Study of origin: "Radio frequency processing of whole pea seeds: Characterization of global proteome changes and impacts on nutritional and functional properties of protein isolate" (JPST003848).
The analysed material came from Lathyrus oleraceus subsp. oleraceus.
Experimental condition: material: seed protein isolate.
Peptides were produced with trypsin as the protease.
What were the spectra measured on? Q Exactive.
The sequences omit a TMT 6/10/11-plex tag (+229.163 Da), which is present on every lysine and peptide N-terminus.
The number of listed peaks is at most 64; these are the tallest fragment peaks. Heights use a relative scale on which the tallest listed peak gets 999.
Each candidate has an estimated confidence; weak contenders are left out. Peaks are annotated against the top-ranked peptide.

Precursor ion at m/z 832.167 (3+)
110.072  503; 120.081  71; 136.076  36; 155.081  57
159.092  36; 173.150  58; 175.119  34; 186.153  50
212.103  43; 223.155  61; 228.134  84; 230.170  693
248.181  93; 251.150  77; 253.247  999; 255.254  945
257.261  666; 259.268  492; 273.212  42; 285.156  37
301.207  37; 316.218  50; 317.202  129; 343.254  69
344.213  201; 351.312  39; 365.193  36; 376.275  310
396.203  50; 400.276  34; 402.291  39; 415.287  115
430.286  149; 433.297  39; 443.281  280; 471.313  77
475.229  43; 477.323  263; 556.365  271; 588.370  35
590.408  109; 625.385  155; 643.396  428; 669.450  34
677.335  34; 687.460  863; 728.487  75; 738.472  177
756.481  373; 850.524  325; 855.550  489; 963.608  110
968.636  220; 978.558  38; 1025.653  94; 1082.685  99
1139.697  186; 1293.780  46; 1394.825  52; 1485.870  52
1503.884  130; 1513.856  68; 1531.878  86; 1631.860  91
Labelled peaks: 376.275 = y1, 477.323 = y2, 590.408 = y3, 687.460 = y4, 850.524 = y5, 963.608 = y6, 344.213 = b1, 443.281 = b2, 556.365 = b3, 643.396 = b4, 756.481 = b5, 855.550 = b6, 968.636 = b7, 1025.653 = b8, 1082.685 = b9, 1139.697 = b10, 1293.780 = b12, 1394.825 = b13, 1531.878 = b14, 669.450 = y4-18, 625.385 = b4-18, 738.472 = b5-18, 1513.856 = b14-18, 316.218 = a1, 415.287 = a2, 728.487 = a5, 1503.884 = a14, 155.081 = internal GP, 212.103 = internal GGP, 223.155 = internal HL-28, 228.134 = internal LGG, 251.150 = internal HL, 285.156 = internal LGGG, 110.072 = imm H, 136.076 = imm Y, 230.170 = intact tag
Best hit: NVISIVLGGGPGTHLYPLTK (confidence 99%)
Calculated mass: 2493.4725 Da; Matched intensity: 62%; Bond coverage: 18 of 19; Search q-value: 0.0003; Neutral mass: 2493.479 Da